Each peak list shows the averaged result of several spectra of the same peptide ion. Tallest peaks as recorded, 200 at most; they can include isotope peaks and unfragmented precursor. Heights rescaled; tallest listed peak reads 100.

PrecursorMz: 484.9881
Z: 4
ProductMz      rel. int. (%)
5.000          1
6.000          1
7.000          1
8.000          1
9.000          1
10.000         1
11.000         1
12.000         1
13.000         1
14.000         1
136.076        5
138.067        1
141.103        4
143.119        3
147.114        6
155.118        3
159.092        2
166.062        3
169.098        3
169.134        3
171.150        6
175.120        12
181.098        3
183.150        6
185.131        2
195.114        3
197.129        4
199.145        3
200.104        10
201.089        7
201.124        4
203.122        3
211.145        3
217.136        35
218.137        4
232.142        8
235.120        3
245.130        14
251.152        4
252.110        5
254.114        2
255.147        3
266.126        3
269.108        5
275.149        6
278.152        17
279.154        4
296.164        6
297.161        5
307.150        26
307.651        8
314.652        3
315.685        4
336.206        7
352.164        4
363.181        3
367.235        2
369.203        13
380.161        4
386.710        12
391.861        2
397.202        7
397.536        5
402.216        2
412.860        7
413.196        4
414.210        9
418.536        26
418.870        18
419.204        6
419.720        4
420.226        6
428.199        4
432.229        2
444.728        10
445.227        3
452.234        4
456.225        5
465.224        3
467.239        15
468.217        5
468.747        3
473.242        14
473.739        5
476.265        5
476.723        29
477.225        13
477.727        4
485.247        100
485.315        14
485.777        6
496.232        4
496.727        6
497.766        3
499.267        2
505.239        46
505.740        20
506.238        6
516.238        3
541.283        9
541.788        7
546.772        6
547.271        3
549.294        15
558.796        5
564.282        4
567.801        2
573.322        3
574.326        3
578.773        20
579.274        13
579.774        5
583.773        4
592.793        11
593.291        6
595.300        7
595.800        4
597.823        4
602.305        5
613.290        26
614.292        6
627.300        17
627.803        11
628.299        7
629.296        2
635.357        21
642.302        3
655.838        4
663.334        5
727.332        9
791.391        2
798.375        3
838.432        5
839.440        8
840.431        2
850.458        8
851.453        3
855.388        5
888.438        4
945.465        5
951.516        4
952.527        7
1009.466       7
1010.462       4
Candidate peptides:
#1 DGRRAGAPFGPGANPM[Oxidation]HGR, confident, 99%
Mods: oxidation on M16
Formula: C80H125N31O24S
Share of listed intensity explained: 46%
Bonds covered: 12 of 18
From protein: Formate acetyltransferase 1 (pflB, P09373)
Residues: 622-640
Fragment ions:
y10^2+	505.239
y9^2+	476.723
y5	613.290
y5^2+	307.150
y12^3+	418.536
y11^2+	578.773
y10^2+ M+1	505.740
y12^3+ M+1	418.870
y12^2+	627.300
y5-64	549.294
y10-64^2+	473.242
y9^2+ M+1	477.225
y3	369.203
y11^2+ M+1	579.274
y1	175.120
y12^2+ M+1	627.803
y9-64^2+	444.728
int. AGA	200.104
y6	727.332
y2	232.142
y5^2+ M+1	307.651
b6-18	595.300
y12^2+ M+2	628.299
y10	1009.466
y5-64^2+	275.149
y10^2+ M+2	506.238
y10-17^2+	496.727
y5 M+1	614.292
y12^3+ M+2	419.204
y11-64^2+	546.772
y8	855.388
y10-64^2+ M+1	473.739
y10-64	945.465
b9-17^2+	456.225
y6-64	663.334
y11^2+ M+2	579.774
int. AGAP	297.161
y10 M+1	1010.462
y4-64	452.234
y9-64	888.438
y9^2+ M+2	477.727
y8^2+	428.199
y4	516.238
y7	798.375
y9-64^2+ M+1	445.227
y11-64^2+ M+1	547.271
y8-64	791.391

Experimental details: The sample material stems from Escherichia coli. Fragmentation = HCD.